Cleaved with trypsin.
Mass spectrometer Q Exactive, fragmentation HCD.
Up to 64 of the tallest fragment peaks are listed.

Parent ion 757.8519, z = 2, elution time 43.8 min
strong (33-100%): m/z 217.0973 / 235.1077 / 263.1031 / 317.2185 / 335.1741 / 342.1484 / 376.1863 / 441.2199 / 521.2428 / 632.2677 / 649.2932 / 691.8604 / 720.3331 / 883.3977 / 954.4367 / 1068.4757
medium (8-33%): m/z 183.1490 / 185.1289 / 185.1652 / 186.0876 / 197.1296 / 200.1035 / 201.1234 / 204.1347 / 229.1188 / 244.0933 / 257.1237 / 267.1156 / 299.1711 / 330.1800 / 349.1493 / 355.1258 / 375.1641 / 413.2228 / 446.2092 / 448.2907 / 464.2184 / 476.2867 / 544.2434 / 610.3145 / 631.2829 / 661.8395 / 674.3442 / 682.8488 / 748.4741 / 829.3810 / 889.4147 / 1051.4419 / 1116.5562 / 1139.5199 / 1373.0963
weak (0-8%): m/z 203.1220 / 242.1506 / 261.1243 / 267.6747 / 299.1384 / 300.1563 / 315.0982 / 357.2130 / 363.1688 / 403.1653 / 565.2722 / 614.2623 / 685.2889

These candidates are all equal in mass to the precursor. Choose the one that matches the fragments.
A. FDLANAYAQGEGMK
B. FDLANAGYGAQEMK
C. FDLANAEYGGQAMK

A fits best. The b and y ion matches total 11 for A, 6 for B and 6 for C.

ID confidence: 99%
Peak annotations: LA internal at 185.1289, AN internal at 186.0876, AQ internal at 200.1035, DL-CO internal at 201.1234, DL internal at 229.1188, a2 at 235.1077, GEG internal at 244.0933, ANA internal at 257.1237, y2-NH3 at 261.1243, b2 at 263.1031, LAN internal at 299.1711, DLA internal at 300.1563, y3 at 335.1741, NAY internal at 349.1493, YAQ internal at 363.1688, b3 at 376.1863, y4-H2O at 446.2092, y4 at 464.2184, y5 at 521.2428, b5-NH3 at 544.2434, y6-H2O at 631.2829, y6-NH3 at 632.2677, y6 at 649.2932, y7 at 720.3331, y8 at 883.3977, y9 at 954.4367, y10-NH3 at 1051.4419, y10 at 1068.4757, y11 at 1139.5199